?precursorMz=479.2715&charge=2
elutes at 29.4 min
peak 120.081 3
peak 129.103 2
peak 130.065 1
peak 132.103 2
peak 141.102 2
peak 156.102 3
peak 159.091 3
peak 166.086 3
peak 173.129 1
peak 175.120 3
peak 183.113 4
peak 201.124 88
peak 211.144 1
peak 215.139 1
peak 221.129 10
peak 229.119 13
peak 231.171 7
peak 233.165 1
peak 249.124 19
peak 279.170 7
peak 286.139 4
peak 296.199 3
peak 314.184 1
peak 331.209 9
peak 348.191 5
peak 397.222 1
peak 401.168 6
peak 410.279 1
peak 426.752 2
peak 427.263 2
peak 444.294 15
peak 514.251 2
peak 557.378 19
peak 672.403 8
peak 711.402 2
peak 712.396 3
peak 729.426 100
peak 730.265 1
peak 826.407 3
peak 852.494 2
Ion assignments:
175.120  y1 +R
331.209  y3 +GV
444.294  y4 +I
557.378  y5 +I
672.403  y6 +D
729.426  y7 +G
229.119  b2 +DI
286.139  b3 +G
401.168  b4 +D
514.251  b5 +I
314.184  y3-NH3
427.263  y4-NH3
712.396  y7-NH3
201.124  a2
Likeliest peptide: DIGDIIGVR (very strong)
Mods: none
Calculated mass: 956.5291 Da
Precursor error: -0.7 ppm
Intensity explained: 75%
Backbone bonds with an ion: 6 of 8
Neutral mass: 956.528 Da
Peptide ends: one end was not made by the enzyme

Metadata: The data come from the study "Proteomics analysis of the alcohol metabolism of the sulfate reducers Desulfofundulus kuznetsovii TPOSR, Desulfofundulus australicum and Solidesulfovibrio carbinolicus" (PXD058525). Recorded for this sample: organism: Desulfofundulus kuznetsovii; strain: TPOSR; material: cells; genotype: wild type; treatment: electron donor: butanol; dose: 5 mM; medium: sulfate basal medium with cobalt and vitamin B12; time: mid-exponential phase; setting: 55 °C. Peptides were produced with trypsin as the protease. The measurements used Orbitrap Exploris 480 as the mass spectrometer and HCD for fragmentation.